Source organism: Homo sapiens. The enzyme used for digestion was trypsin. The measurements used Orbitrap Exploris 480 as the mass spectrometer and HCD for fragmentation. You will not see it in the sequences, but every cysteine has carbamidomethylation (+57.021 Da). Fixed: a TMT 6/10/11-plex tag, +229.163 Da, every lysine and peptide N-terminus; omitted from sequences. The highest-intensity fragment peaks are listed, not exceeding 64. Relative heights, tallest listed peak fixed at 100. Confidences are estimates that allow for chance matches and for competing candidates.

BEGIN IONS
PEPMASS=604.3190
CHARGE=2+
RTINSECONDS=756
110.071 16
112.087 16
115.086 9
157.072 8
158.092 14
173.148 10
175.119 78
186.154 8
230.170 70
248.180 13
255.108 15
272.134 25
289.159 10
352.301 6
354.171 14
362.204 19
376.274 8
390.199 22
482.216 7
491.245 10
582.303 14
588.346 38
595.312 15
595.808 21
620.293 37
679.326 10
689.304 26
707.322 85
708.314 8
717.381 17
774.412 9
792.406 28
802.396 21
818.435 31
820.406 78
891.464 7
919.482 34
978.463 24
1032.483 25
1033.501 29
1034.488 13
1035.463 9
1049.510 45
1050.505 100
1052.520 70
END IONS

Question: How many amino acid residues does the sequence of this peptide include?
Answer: Residue count: 8.

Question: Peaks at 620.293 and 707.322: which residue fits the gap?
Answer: The difference is 87.029, which corresponds to serine (S), residue mass 87.032.

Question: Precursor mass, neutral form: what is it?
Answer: That works out to 1206.623 Da: (m/z − 1.00728) × 2.

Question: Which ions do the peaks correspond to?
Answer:
* 175.12 = y1+ +R
* 289.16 = y2+ +N
* 588.35 = y5+ +SLV
* 717.38 = y6+ +E
* 818.44 = y7+ +T
* 390.20 = b1+ +C
* 491.25 = b2+ +T
* 620.29 = b3+ +E
* 707.32 = b4+ +S
* 820.41 = b5+ +L
* 919.48 = b6+ +V
* 1033.50 = b7+ +N
* 158.09 = y1-NH3+
* 272.13 = y2-NH3+
* 689.30 = b4-H2O+
* 802.40 = b5-H2O+
* 362.20 = a1+
* 679.33 = a4+
* 792.41 = a5+
* 595.31 = p-H2O++
* 595.81 = p-NH3++
* 112.09 = Imm-R-NH3
* 230.17 = tag ion

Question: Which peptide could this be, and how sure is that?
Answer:
#1 CTESLVNR, probability 0.99

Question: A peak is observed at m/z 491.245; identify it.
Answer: m/z 491.245 = b2+; the first 2 residues (CT), charge 1+.

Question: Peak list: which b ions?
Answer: b1, b2, b3, b4, b5, b6 and b7.